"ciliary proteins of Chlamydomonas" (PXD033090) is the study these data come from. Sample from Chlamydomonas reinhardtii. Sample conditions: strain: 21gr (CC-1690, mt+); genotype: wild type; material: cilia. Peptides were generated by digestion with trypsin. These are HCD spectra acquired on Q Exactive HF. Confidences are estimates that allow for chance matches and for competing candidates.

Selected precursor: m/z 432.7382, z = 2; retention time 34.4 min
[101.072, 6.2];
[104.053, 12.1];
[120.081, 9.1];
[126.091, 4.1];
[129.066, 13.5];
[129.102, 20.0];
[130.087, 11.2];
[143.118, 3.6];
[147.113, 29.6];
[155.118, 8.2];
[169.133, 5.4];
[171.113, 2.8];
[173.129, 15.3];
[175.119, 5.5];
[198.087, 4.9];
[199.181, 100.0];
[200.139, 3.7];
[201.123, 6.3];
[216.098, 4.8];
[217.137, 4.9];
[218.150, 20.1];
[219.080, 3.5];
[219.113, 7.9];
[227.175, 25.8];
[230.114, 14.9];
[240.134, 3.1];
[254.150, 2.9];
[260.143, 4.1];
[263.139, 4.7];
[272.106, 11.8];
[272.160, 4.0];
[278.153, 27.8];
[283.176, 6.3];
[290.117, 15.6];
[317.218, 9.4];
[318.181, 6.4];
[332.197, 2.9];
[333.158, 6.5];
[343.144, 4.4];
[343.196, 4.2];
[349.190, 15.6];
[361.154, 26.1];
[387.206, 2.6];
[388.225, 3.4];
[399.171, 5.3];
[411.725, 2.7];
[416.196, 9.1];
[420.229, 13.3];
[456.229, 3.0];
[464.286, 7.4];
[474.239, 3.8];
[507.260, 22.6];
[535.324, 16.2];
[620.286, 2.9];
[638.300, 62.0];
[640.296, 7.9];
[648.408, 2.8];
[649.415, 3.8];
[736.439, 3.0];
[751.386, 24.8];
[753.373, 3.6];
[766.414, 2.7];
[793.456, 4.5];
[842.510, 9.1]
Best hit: ILMSAAMK
How sure: 99%
Next best: none
Modifications: none | Calculated monoisotopic mass: 863.4609 Da | Share of listed intensity explained: 62% | Backbone bonds with an ion: 7 of 7 | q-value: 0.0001 | Neutral mass: 863.462 Da
Fragment ions:
y1: 147.11
y2: 278.15
y3: 349.19
y4: 420.23
y5: 507.26
y6: 638.30
y7: 751.39
b2: 227.18
y1-H2O: 129.10
y1-NH3: 130.09
y2-H2O: 260.14
y6-H2O: 620.29
a2: 199.18
int. MS: 219.08
int. SAA: 230.11
int. MSA-H2O: 272.11
int. MSA: 290.12
int. MSAA: 361.15
imm. M: 104.05
Apparently also in the isolation window: AGSLAFVAK, 2+, precursor 432.25. Ions: b2 129.07, b3 216.10, y2 218.15, y3 317.22, y4 464.29, y5 535.32, y6 648.41